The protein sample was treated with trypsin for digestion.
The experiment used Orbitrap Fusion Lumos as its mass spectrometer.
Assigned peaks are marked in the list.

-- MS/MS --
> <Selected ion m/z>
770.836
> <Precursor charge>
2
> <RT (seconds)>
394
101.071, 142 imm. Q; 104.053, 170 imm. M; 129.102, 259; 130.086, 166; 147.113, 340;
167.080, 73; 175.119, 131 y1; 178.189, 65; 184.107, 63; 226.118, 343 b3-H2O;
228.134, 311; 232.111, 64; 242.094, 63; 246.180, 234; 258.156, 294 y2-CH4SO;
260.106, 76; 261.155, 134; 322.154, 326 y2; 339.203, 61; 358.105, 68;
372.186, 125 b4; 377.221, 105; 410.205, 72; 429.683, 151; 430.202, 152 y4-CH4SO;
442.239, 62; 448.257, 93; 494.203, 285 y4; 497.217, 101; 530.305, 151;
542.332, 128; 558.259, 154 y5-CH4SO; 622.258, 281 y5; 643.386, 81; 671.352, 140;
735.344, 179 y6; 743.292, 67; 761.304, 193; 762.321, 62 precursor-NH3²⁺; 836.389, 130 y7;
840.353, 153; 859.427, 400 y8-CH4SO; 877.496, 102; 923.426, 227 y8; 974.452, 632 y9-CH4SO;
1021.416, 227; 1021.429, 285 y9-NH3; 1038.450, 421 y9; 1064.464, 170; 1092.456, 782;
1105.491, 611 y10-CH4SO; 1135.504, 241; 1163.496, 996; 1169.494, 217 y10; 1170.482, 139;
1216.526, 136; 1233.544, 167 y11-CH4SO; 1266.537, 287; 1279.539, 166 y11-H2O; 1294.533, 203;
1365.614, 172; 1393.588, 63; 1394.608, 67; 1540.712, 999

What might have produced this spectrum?
GSVQMDSTLQGDM[Oxidation]R (prob. 99%)

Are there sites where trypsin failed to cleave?
No site was missed.

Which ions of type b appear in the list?
b4.

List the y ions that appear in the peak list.
y1, y2, y4, y5, y6, y7, y8, y9 and y10.

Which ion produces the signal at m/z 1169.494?
For m/z 1169.494, the assignment is y10: the last 10 residues (MDSTLQGDMR), charge 1+.